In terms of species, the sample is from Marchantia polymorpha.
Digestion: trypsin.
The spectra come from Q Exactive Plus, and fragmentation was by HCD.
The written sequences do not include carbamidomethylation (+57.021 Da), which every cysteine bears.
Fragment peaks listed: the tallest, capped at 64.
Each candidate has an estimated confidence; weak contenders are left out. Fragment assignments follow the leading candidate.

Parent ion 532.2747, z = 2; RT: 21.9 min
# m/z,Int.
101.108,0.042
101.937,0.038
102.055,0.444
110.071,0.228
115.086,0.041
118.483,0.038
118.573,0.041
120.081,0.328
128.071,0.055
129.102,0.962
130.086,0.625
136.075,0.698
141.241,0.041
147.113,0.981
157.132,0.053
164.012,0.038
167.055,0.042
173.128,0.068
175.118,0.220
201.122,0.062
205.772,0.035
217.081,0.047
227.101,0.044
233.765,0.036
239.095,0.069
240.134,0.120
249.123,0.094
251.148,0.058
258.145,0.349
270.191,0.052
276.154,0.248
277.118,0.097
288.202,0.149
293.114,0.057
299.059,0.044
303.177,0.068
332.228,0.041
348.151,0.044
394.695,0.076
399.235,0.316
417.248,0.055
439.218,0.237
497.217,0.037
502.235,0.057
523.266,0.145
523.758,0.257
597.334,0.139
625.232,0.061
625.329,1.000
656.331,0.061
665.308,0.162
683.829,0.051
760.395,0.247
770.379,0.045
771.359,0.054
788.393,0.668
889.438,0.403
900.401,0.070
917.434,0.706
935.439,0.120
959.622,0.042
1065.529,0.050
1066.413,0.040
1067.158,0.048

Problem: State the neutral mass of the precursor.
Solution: The neutral mass is 1062.535 Da, from (m/z − 1.00728) × 2.

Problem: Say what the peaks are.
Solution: 147.113 -> y1 +K | 276.154 -> y2 +E | 439.218 -> y3 +Y | 665.308 -> y5 +PE | 270.191 -> b2 +RL | 399.235 -> b3 +E | 625.329 -> b5 +PE | 788.393 -> b6 +Y | 394.695 -> b6^2+ | 917.434 -> b7 +E | 129.102 -> y1-H2O | 130.086 -> y1-NH3 | 258.145 -> y2-H2O | 889.438 -> y7-H2O | 240.134 -> b4-NH3^2+ | 770.379 -> b6-H2O | 771.359 -> b6-NH3 | 900.401 -> b7-NH3 | 597.334 -> a5 | 760.395 -> a6 | 523.266 -> precursor-H2O^2+ | 523.758 -> precursor-NH3^2+ | 227.101 -> internal EP | 293.114 -> internal EY | 101.108 -> K immonium | 102.055 -> E immonium | 136.075 -> Y immonium

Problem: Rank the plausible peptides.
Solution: RLEPEYEK
Match confidence: firm
Other candidates: nothing close

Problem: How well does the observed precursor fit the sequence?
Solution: With a calculated m/z of 532.2746, the error comes to +0.3 ppm.

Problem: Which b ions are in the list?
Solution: b2, b3, b5, b6 and b7.